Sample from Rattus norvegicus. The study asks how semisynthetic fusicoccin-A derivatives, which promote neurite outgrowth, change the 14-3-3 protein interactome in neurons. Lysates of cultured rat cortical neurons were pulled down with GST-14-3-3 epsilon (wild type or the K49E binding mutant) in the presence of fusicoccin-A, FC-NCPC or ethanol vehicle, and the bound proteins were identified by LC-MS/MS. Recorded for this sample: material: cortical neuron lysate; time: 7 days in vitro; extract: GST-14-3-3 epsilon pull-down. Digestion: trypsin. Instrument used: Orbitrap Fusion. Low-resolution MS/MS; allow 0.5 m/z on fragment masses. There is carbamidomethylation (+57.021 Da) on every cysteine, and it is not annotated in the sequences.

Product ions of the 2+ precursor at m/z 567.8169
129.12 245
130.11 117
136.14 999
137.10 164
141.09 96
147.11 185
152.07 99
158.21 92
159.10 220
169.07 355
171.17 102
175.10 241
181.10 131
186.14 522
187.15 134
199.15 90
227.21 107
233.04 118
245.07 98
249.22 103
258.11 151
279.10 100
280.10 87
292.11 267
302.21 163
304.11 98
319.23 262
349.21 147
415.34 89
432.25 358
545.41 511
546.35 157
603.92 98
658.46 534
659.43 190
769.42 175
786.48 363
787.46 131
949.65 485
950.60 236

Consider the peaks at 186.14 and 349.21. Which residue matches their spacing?
The spacing comes out at 163.07. That corresponds to tyrosine (Y), residue mass 163.06.

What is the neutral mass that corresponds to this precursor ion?
It comes to 1133.619 Da, via (m/z − 1.00728) × 2.

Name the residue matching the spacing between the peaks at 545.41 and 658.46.
gap=113.05; residue=leucine or isoleucine (L/I); residue mass=113.08

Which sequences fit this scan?
GQYQLLLSGR
Estimated confidence: 0.99

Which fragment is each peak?
mz,ion
136.14,immonium Y
658.46,y6
186.14,b2
545.41,y5
949.65,y8
786.48,y7
432.25,y4
169.07,b2-NH3
319.23,y3
175.10,y1
950.60,y8 isotope
659.43,y6 isotope
302.21,y3-NH3
546.35,y5 isotope
349.21,b3
787.46,y7 isotope
158.21,a2 or y1-NH3
415.34,y4-NH3

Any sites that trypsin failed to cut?
Zero.